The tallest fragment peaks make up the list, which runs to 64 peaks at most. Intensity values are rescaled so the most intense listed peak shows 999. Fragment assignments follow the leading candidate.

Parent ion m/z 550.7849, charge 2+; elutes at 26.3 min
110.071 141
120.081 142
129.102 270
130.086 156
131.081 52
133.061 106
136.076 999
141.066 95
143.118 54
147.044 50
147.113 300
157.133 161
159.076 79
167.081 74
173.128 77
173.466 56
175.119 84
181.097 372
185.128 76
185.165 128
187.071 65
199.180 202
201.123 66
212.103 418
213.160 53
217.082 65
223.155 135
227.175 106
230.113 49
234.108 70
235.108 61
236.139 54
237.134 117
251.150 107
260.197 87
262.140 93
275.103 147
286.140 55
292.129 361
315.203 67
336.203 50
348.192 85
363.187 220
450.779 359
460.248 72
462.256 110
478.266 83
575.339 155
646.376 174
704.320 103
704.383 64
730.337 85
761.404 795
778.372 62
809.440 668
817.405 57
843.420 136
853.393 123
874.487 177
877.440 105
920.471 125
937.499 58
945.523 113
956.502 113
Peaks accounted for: immonium Y at 136.076 | y(7) at 809.440 | b(2) at 292.129 | y(1) at 147.113 | y(1)-H2O at 129.102 | y(3) at 363.187 | y(6) at 646.376 | y(1)-NH3 at 130.086 | y(5) at 575.339 | b(2)-NH3 at 275.103 | y(8)-NH3 at 920.471 | y(4) at 462.256 | y(2) at 262.140 | YAL internal at 348.192 | y(8)-H2O++ at 460.248 | y(8) at 937.499
Putative peptide: YQYALVTDK
Confidence: high
Mods: none; Formula: C51H77N11O16; Explained intensity: 40%; Cleavages seen: 8 of 8; Order not fixed by the main ion series: none

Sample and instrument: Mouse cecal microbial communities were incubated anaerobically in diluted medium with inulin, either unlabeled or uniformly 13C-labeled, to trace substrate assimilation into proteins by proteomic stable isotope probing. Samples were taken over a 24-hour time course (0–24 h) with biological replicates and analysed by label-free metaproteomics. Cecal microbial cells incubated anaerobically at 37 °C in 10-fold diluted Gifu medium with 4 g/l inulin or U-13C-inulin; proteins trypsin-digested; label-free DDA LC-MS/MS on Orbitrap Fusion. Proteolysis: trypsin. Acquisition: HCD on Orbitrap Fusion.